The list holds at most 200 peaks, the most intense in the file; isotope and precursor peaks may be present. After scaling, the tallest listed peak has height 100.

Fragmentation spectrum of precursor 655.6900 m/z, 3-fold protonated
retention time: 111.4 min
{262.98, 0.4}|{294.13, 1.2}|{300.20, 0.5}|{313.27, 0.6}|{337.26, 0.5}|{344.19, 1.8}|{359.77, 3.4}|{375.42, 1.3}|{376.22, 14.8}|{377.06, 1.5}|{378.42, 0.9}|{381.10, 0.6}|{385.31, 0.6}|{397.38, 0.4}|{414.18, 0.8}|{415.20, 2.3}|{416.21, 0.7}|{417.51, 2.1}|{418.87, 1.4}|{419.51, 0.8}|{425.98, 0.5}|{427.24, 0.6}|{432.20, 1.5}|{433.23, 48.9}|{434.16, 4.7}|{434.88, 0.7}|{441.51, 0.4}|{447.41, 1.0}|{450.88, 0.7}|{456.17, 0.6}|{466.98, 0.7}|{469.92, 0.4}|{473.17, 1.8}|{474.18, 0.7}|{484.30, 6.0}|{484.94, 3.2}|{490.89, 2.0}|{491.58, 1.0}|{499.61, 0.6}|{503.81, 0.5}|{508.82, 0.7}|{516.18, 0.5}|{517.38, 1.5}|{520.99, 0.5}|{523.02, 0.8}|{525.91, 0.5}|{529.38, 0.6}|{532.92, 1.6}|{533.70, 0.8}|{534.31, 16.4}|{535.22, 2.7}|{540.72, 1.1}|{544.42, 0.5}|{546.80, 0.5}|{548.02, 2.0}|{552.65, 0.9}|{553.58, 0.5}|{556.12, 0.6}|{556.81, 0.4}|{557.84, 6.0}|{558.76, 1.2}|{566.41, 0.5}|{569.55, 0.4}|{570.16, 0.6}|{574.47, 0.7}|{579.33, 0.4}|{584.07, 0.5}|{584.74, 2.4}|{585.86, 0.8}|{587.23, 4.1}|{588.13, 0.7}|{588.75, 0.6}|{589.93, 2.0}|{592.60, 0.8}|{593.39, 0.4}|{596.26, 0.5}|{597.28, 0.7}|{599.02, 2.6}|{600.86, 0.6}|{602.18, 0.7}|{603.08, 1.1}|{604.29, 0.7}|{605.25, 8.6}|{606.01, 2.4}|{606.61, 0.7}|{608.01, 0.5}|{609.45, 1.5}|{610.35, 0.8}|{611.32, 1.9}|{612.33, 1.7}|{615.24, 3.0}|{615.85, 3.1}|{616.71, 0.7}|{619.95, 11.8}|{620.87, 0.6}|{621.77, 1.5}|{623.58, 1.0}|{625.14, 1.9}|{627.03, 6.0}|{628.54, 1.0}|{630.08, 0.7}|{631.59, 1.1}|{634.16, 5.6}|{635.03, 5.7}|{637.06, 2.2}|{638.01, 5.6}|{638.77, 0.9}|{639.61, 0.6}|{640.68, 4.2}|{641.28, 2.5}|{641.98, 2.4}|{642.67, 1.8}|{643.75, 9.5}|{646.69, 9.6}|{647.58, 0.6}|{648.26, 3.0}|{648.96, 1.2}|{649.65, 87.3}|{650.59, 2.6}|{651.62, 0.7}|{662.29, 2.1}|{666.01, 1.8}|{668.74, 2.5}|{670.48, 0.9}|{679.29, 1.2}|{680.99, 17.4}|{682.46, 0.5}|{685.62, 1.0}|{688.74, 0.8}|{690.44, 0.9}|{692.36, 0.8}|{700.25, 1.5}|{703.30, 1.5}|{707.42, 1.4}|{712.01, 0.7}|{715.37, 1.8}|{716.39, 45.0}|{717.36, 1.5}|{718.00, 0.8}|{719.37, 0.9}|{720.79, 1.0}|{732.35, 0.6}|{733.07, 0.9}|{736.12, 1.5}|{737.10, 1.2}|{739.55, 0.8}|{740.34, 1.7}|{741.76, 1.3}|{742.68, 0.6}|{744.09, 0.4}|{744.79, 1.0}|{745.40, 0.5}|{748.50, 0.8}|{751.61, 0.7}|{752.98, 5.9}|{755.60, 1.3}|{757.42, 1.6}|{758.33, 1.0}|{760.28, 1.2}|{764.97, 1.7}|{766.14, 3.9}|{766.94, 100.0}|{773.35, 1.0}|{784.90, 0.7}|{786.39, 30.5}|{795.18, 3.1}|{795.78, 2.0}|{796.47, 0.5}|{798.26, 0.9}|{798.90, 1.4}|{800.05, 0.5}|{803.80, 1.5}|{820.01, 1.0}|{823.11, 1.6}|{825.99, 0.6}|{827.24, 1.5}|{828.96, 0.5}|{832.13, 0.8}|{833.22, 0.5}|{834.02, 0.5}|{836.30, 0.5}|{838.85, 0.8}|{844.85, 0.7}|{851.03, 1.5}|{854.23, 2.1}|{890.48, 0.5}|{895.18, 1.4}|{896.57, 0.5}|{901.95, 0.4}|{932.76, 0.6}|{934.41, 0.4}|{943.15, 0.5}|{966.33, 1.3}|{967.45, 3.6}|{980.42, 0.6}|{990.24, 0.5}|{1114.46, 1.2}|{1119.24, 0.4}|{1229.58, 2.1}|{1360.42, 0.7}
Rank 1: [TMT6plex]-GSVFSFLFDMATGK[TMT6plex] (confidence 0.99)
Mods: a TMT 6/10/11-plex tag on the N-terminus and a TMT 6/10/11-plex tag on K14
Formula: C86[13C]8H143N17[15N]2O24S
Calculated monoisotopic mass: 1964.0483 Da
Precursor mass error: -0.1 ppm
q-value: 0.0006
Protein match: WD repeat-containing protein 13 (Wdr13, Q91V09)
Location: 326-339
Taxon: Mus musculus
Residues the ladder does not order: G1-L7
Annotated peaks: 376.22 y1, 377.06 y1 M+1, 415.20 y2-H2O, 416.21 y2-H2O M+1, 433.23 y2, 434.16 y2 M+1, 484.30 b7++, 534.31 y3, 535.22 y3 M+1, 557.84 b8++, 587.23 y4-H2O, 588.13 y4-H2O M+1, 605.25 y4, 615.24 b9++, 649.65 parent-H2O+++, 680.99 b10++, 716.39 b11++, 766.94 b12++, 786.39 b13-H2O++, 967.45 b7, 1229.58 b9

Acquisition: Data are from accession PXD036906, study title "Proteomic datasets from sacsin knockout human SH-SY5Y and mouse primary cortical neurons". Source organism: Mus musculus. Enzyme: trypsin. Fragmentation was carried out by CID. Low-resolution MS/MS; allow 0.5 m/z on fragment masses.